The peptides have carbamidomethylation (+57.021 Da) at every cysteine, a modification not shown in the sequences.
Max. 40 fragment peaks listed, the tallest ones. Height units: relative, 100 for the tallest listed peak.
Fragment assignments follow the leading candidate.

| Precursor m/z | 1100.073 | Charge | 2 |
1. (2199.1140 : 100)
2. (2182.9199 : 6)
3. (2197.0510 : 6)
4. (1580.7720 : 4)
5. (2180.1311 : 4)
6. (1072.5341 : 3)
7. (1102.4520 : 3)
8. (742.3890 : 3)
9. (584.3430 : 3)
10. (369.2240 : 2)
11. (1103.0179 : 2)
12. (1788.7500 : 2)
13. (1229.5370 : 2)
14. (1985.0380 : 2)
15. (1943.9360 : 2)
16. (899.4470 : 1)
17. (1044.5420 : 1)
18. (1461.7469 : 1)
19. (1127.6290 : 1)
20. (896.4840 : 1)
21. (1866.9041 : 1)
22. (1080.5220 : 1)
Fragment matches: y3 369.2240, b6 584.3430, y7 742.3890, y10 1072.5341, y18-18 1866.9041, prec 2199.1140
Top hit: SQVIGVDVTEVCGLGQSTPPR, about even

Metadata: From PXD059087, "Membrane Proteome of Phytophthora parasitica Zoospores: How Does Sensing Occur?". Taxon: Phytophthora nicotianae. Sample conditions: material: zoospore flagella membrane fraction; time: zoospore stage; medium: V8 liquid medium, then 2% water agar for 7 days, zoospores released in water; extract: membrane-enriched (Mem-PER), SDS-PAGE gel band in-gel tryptic digest. Proteins were proteolysed with trypsin. The mass spectrometer was timsTOF Pro.